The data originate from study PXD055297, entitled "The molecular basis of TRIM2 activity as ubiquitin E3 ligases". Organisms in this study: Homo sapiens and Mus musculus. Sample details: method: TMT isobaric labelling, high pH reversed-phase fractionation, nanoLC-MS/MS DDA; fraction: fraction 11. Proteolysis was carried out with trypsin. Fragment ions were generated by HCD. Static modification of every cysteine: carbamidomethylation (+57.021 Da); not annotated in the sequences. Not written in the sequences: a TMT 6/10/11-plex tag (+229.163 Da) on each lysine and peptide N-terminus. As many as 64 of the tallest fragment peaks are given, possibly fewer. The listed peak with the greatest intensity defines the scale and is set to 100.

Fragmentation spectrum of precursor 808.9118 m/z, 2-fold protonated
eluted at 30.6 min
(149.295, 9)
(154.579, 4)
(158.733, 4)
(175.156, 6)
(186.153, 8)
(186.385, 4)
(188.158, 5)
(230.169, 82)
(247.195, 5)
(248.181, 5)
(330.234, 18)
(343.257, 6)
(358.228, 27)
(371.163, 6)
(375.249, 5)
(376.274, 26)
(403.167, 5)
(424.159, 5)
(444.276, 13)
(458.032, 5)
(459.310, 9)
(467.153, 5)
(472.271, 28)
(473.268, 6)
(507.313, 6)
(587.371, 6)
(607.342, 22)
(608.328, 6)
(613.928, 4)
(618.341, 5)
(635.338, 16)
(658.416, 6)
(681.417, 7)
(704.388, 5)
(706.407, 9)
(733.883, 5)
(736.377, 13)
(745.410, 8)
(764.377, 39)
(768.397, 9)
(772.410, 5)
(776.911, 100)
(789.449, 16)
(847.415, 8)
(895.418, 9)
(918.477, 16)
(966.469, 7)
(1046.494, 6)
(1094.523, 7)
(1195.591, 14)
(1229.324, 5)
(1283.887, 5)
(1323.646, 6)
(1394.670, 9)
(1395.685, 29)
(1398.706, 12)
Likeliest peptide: QNYEM(ox)AQMK (leaning, 70%); else QNYEMAQM(ox)K (doubtful, 30%)
The peaks do not settle the modification site.
Fragment matches for the leading candidate: y1 = 376.27, y2 = 507.31, y4 = 706.41, b1 = 358.23, b2 = 472.27, b3 = 635.34, b4 = 764.38, y3-NH3 = 618.34, y5-CH4SO = 789.45, y8-CH4SO = 1195.59, b5-CH4SO = 847.42, a1 = 330.23, a2 = 444.28, a3 = 607.34, a4 = 736.38, precursor-CH4SO(2+) = 776.91, cleaved tag = 230.17